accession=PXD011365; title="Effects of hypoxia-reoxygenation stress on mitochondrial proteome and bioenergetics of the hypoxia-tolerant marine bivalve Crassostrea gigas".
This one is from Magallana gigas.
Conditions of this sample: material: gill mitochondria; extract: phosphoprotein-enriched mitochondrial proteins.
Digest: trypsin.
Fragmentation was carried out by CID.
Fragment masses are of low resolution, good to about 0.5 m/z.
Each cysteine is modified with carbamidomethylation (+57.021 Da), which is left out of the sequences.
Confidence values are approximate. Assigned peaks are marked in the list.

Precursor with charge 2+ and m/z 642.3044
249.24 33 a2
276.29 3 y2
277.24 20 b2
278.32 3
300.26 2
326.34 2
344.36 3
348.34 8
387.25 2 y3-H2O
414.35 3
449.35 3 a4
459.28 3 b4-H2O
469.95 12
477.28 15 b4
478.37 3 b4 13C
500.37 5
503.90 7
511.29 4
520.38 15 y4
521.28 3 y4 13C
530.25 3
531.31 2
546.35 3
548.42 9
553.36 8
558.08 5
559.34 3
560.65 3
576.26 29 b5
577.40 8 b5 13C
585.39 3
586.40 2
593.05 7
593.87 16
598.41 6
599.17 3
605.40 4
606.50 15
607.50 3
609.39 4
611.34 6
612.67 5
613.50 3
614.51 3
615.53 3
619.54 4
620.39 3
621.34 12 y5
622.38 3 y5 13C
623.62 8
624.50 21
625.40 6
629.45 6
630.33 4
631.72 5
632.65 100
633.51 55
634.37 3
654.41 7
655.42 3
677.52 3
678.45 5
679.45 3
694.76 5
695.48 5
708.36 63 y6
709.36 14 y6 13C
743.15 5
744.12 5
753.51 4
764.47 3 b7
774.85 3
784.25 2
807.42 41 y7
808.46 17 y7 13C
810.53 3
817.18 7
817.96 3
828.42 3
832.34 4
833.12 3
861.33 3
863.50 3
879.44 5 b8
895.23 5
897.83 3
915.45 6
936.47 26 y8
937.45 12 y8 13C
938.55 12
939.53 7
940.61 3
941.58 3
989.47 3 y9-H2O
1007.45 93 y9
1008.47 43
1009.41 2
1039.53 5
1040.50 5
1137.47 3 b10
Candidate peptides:
1. YLAEVSTDEEK - 0.99
Mods: none | Formula: C55H86N12O23 | Calculated monoisotopic mass: 1282.5929 Da | Intensity explained: 44% | Bond coverage: 9 of 10 | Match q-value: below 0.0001 | From protein: 14-3-3 protein zeta (CGI_10014966, K1P9N7) | Residues: 145-155 | Protein's organism: Magallana gigas | Order not shown by the fragments: Y1-L2